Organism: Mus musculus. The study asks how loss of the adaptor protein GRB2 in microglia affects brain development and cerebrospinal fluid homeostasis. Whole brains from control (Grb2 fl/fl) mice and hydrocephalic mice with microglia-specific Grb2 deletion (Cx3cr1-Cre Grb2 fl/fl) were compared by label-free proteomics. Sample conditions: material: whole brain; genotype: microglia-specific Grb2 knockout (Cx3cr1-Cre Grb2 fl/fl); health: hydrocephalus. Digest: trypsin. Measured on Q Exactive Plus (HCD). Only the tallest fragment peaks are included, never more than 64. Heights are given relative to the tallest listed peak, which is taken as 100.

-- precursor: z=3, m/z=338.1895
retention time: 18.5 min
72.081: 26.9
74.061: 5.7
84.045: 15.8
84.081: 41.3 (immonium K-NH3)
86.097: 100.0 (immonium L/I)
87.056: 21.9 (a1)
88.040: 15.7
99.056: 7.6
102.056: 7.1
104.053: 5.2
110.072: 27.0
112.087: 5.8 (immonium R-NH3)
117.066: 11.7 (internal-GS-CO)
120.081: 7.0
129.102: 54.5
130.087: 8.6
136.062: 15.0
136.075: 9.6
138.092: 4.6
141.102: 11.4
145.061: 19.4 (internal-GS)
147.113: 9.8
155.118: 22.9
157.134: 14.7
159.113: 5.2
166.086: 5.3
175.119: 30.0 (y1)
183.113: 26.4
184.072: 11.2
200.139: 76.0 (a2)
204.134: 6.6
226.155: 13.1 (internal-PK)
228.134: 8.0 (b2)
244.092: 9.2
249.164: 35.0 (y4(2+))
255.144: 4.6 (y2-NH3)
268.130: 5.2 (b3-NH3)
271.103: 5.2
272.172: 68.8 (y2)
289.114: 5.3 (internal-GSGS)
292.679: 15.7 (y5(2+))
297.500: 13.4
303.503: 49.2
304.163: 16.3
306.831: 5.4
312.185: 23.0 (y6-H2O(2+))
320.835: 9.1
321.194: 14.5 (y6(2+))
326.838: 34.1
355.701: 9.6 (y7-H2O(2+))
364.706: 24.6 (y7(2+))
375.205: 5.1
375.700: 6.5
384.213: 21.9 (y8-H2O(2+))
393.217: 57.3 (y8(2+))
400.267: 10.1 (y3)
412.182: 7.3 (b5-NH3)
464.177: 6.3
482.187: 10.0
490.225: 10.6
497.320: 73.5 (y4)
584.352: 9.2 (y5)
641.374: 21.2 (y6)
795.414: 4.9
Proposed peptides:
- NLGSGSPKPR, high, 99%
Intensity explained: 59% | Cleavages seen: 8 of 9 | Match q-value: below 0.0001 | Protein's organism: Mus musculus | Precursor neutral mass: 1011.547 Da